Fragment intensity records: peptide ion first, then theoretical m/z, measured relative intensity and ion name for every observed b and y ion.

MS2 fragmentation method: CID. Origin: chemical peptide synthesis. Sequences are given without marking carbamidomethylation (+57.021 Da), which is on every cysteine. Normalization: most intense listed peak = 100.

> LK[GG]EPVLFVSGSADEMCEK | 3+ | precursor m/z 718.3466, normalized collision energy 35
243.140/8 <b3^2>
276.155/7 <y2>
284.117/3 <y4^2>
291.666/2 <b4^2>
341.200/4 <b5^2>
356.229/11 <b2>
397.742/3 <b6^2>
406.152/4 <y6^2>
436.186/53 <y3>
441.670/7 <y7^2>
471.276/90 <b7^2>
485.272/18 <b3>
513.697/10 <y9^2>
520.811/100 <b8^2>
557.213/43 <y10^2>
564.327/91 <b9^2>
567.227/42 <y4>
582.325/7 <b4>
592.837/14 <b10^2>
606.747/27 <y11^2>
636.353/47 <b11^2>
671.872/50 <b12^2>
680.281/40 <y12^2>
681.393/22 <b5>
696.269/38 <y5>
729.385/8 <b13^2>
736.823/5 <y13^2>
786.358/9 <y14^2>
793.907/40 <b14^2>
794.477/76 <b6>
811.296/97 <y6>
834.884/15 <y15^2>
859.427/89 <b15^2>
882.333/53 <y7>
899.405/14 <y16^2>
939.442/37 <b16^2>
941.545/67 <b7>
969.365/38 <y8>
1003.964/32 <b17^2>
1020.474/13 <y17^2>
1026.387/66 <y9>
1040.614/31 <b8>
1113.419/51 <y10>
1127.646/6 <b9>
1184.667/3 <b10>
1212.487/6 <y11>
1271.699/3 <b11>
1342.737/2 <b12>

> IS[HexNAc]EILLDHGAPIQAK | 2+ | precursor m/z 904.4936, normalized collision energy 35
346.208/8 <y3>
411.235/1 <y8^2>
459.293/1 <y4>
525.291/1 <y10^2>
556.345/95 <y5>
581.833/6 <y11^2>
627.382/13 <y6>
638.375/10 <y12^2>
646.329/1 <b4>
684.404/38 <y7>
702.896/12 <y13^2>
795.922/3 <b13^2>
821.463/51 <y8>
847.952/4 <y14^2>
872.497/1 <b6>
936.490/50 <y9>
987.524/2 <b7>
1049.574/100 <y10>
1124.583/9 <b8>
1162.658/28 <y11>
1181.605/6 <b9>
1252.642/46 <b10>
1275.742/9 <y12>
1404.785/4 <y13>
1462.779/11 <b12>
1590.837/8 <b13>
1661.875/7 <b14>

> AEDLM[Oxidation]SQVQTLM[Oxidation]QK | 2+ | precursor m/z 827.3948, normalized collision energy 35
275.171/5 <y2>
316.114/8 <b3>
422.207/77 <y3>
429.198/7 <b4>
535.291/31 <y4>
576.233/23 <b5>
613.299/8 <y10^2>
636.339/91 <y5>
663.265/8 <b6>
669.841/21 <y11^2>
727.355/15 <y12^2>
764.397/100 <y6>
791.324/28 <b7>
863.466/72 <y7>
890.392/53 <b8>
991.524/20 <y8>
1018.451/39 <b9>
1078.556/81 <y9>
1119.499/17 <b10>
1225.592/31 <y10>
1232.583/39 <b11>
1338.676/2 <y11>
1379.618/13 <b12>
1453.703/2 <y12>
1507.677/8 <b13>

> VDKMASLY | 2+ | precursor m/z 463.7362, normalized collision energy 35
182.081/59 <y1>
215.103/16 <b2>
295.165/13 <y2>
316.657/1 <b6^2>
343.198/3 <b3>
373.199/5 <b7^2>
382.197/17 <y3>
453.234/3 <y4>
474.238/5 <b4>
545.275/31 <b5>
584.275/6 <y5>
632.307/13 <b6>
712.370/45 <y6>
745.391/100 <b7>
827.397/19 <y7>

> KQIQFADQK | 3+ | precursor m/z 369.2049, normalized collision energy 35
147.113/3 <y1>
185.626/4 <b3^2>
195.603/2 <y3^2>
231.121/25 <y4^2>
249.655/100 <b4^2>
257.161/7 <b2>
275.171/18 <y2>
304.656/36 <y5^2>
323.190/45 <b5^2>
358.708/77 <b6^2>
370.245/1 <b3>
390.198/80 <y3>
416.222/25 <b7^2>
425.227/10 <y7^2>
461.235/96 <y4>
480.251/6 <b8^2>
489.256/14 <y8^2>
498.303/61 <b4>
608.304/90 <y5>
645.372/18 <b5>
716.409/1 <b6>

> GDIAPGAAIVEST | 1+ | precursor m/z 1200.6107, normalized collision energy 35
582.288/5 <b7>
653.325/7 <b8>
766.409/23 <b9>
844.441/100 <y9>
865.478/32 <b10>
915.478/16 <y10>
994.520/45 <b11>
1028.562/2 <y11>
1081.552/36 <b12>